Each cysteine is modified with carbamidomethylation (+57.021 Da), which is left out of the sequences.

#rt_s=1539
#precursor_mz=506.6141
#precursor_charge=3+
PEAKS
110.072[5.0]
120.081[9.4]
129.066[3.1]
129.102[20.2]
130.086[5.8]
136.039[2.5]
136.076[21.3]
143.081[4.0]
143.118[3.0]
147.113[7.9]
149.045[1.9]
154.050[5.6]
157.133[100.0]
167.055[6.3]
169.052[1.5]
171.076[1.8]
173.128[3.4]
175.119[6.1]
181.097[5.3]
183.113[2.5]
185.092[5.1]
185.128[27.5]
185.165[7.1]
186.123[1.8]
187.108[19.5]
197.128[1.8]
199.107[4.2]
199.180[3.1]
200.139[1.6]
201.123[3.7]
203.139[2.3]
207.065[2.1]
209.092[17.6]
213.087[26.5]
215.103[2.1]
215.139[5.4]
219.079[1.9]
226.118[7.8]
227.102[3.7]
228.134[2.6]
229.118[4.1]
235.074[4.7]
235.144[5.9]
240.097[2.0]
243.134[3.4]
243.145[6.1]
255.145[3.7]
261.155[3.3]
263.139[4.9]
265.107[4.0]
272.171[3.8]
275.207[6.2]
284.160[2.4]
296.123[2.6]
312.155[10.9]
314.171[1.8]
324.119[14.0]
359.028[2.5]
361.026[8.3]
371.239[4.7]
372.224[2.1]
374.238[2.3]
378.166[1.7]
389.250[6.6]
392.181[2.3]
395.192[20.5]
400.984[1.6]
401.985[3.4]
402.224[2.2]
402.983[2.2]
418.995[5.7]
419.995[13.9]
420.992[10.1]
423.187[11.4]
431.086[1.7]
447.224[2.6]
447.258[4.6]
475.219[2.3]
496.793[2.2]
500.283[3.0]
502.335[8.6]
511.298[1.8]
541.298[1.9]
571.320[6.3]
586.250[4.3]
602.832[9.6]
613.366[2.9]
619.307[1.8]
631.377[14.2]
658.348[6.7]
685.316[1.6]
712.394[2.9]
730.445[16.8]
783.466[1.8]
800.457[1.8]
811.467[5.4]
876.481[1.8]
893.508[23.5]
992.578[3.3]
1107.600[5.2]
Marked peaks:
ion	m/z
y1 +K	147.113
y2 +K	275.207
y3 +N	389.250
y4 +L	502.335
y5 +E	631.377
y6 +V	730.445
y7 +Y	893.508
y7²⁺	447.258
y8 +V	992.578
y8²⁺	496.793
y9 +D	1107.600
y10²⁺ +P	602.832
y10³⁺	402.224
b2 +AI	185.128
b3 +E	314.171
y1-H2O	129.102
y1-NH3	130.086
y3-H2O	371.239
y3-NH3	372.224
y5-H2O	613.366
y7-NH3	876.481
y11-H2O²⁺	658.348
a2	157.133
PD-CO internal	185.092
DV-CO internal	187.108
EP-CO internal	199.107
LN-CO internal	200.139
VE-CO internal	201.123
EP-H2O internal	209.092
PD internal	213.087
DV internal	215.103
IE-CO internal	215.139
EP internal	227.102
LN internal	228.134
VE internal	229.118
VY-CO internal	235.144
IE internal	243.134
NK internal	243.145
VY internal	263.139
PDV internal	312.155
DVY internal	378.166
YVE internal	392.181
PDVY internal	475.219
Y immonium	136.076
Best candidate: AIEPDVYVELNKK
Conf.: firm, 99%
Next best: none close
Mods: none
Monoisotopic mass: 1516.8137 Da
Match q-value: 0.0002
Taxon: Roseburia intestinalis
Neutral mass: 1516.820 Da

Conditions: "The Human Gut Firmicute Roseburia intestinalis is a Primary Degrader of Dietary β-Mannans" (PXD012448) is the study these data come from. This sample is of Roseburia intestinalis L1-82 origin. Sample conditions: strain: L1-82; genome: PRJNA30005; medium: YCFA with 0.5% acetylated galactoglucomannan; time: mid-exponential phase. Digestion of the proteins employed trypsin. Instrument: Q Exactive, HCD.